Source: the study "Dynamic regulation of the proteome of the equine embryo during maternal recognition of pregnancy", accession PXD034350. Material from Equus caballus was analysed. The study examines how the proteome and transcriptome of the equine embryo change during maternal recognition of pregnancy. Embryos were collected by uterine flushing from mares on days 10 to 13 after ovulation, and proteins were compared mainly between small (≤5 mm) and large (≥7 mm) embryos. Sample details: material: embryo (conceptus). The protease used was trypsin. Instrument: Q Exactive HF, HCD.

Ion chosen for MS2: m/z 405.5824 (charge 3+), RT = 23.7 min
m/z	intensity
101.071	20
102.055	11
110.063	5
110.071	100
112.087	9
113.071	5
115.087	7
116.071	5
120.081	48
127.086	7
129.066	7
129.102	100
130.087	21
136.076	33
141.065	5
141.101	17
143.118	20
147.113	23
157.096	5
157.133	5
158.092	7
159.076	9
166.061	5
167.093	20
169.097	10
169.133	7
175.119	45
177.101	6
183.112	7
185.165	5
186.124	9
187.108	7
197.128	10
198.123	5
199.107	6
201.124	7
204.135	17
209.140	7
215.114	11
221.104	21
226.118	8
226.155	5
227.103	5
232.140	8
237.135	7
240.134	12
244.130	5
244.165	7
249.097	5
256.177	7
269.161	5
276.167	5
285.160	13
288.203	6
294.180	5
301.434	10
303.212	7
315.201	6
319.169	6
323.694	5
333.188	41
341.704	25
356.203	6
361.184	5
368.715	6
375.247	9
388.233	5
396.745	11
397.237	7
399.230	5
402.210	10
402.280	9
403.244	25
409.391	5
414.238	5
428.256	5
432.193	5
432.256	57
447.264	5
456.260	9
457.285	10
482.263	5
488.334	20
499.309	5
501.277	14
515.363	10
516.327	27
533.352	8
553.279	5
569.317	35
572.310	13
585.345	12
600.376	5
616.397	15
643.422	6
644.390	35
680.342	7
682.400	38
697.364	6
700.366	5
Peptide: (cam)-RSTVAQLVKR
Confidence in the match: 25%
Observed mass: 1213.725 Da
Fragment matches: 175.119 [y1 +R] | 303.212 [y2 +K] | 402.280 [y3 +V] | 515.363 [y4 +L] | 643.422 [y5 +Q] | 402.210 [b3 +(cam)-RST] | 501.277 [b4 +V] | 572.310 [b5 +A] | 700.366 [b6 +Q] | 158.092 [y1-NH3] | 101.071 [immonium Q] | 112.087 [immonium R-NH3]